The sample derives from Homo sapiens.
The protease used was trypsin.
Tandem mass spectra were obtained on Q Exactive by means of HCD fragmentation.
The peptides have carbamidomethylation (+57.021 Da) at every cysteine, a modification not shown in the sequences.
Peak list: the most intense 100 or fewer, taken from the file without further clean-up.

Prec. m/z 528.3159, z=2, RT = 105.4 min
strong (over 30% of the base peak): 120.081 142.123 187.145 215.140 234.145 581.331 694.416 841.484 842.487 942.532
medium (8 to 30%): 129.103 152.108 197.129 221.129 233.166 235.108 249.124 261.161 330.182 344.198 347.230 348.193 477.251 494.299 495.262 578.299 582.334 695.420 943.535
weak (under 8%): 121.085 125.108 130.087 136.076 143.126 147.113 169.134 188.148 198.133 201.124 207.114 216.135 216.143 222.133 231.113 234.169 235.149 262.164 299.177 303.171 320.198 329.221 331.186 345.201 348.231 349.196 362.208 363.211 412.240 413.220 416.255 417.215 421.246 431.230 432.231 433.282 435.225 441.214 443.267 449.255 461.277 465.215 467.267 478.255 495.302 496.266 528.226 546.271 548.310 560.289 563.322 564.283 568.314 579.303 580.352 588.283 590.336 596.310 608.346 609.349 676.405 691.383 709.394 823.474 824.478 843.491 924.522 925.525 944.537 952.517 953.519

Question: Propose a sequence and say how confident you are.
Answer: ITHKTLTGGK
Match confidence: 90%

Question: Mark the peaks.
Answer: 129.103 y1-H2O | 130.087 y1-NH3 | 147.113 y1 | 187.145 a2 | 188.148 a2 iso1 | 197.129 b2-H2O | 198.133 b2-H2O iso1 | 215.140 b2 | 216.143 b2 iso1 | 261.161 y3 | 262.164 y3 iso1 | 344.198 y4-H2O | 345.201 y4-H2O iso1 | 362.208 y4 | 363.211 y4 iso1 | 412.240 y8-H2O++ | 421.246 y8++ | 563.322 b5-H2O | 581.331 b5 | 582.334 b5 iso1 | 676.405 b6-H2O | 694.416 b6 | 695.420 b6 iso1 | 823.474 y8-H2O | 824.478 y8-H2O iso1 | 841.484 y8 | 842.487 y8 iso1 | 843.491 y8 iso2 | 924.522 y9-H2O | 925.525 y9-H2O iso1 | 942.532 y9 | 943.535 y9 iso1 | 944.537 y9 iso2

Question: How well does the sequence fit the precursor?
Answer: m/z calculated: 528.3140. Resulting error: +3.6 ppm.

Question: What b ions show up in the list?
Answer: b2, b5 and b6.

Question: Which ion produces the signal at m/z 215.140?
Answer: It is b2 at m/z 215.140: the first 2 residues (IT), charge 1+.

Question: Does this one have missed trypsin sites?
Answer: Yes; the enzyme missed 1, after K4.